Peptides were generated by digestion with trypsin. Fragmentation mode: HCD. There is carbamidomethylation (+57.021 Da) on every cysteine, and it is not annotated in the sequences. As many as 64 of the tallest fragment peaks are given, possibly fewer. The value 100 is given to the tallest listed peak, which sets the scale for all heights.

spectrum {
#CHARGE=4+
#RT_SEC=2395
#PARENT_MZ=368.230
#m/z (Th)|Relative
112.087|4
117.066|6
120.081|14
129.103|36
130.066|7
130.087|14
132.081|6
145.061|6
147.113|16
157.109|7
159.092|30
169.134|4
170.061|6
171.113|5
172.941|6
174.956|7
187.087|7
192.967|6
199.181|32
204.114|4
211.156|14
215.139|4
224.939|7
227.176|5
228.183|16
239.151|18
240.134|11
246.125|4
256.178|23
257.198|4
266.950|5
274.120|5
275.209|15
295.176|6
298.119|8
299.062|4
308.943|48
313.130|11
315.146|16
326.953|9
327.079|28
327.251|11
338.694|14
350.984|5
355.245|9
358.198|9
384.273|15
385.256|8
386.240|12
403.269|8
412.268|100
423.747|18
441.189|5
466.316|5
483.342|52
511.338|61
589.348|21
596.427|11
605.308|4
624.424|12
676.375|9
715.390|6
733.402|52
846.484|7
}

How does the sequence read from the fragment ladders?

Given a precursor m/z of 368.230 and a charge of 4+, the neutral mass equals 1468.891 Da.

y ions: C-terminus first, starting mass water plus a proton (19.018):
y1 147.113: +128.095 = K
y2 275.209: +128.096 = K
y3 403.269: +128.060 = Q
y4 589.348: +186.079 = W
y5 676.375: +87.027 = S
y6 733.402: +57.027 = G
y7 846.484: +113.082 = L/I
MH+ exceeds the last y ion by 623.41, corresponding to a gap of unknown composition

Here is the b series, read from the N-terminus and starting from a proton (1.007):
b2 256.178: +255.171 = a gap that fits R + V (order open)
b3 355.245: +99.067 = V
b4 412.268: +57.023 = G
b5 511.338: +99.070 = V
b6 624.424: +113.086 = L/I

What the steps support is <gap 255.171>VGVLLGSWQKK; they leave the rest open. Any L could be I.

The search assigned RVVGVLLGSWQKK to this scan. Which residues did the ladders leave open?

The gap of 255.171 is RV, calculated 255.170.
The peptide's calculated mass is 1468.888 Da.

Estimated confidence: 99%
Peaks accounted for: 147.11 -> y1; 275.21 -> y2; 403.27 -> y3; 589.35 -> y4; 295.18 -> y4++; 676.38 -> y5; 338.69 -> y5++; 733.40 -> y6; 846.48 -> y7; 423.75 -> y7++; 256.18 -> b2; 355.25 -> b3; 412.27 -> b4; 511.34 -> b5; 624.42 -> b6; 129.10 -> y1-H2O; 130.09 -> y1-NH3; 257.20 -> y2-H2O; 385.26 -> y3-H2O; 386.24 -> y3-NH3; 715.39 -> y6-H2O; 358.20 -> y6-H2O++; 239.15 -> b2-NH3; 228.18 -> a2; 327.25 -> a3; 384.27 -> a4; 483.34 -> a5; 596.43 -> a6; 117.07 -> GS-CO internal; 145.06 -> GS internal; 171.11 -> LG internal; 199.18 -> LL-CO internal; 227.18 -> LL internal; 246.13 -> SW-CO internal; 274.12 -> SW internal; 315.15 -> WQ internal; 112.09 -> imm. R-NH3; 159.09 -> imm. W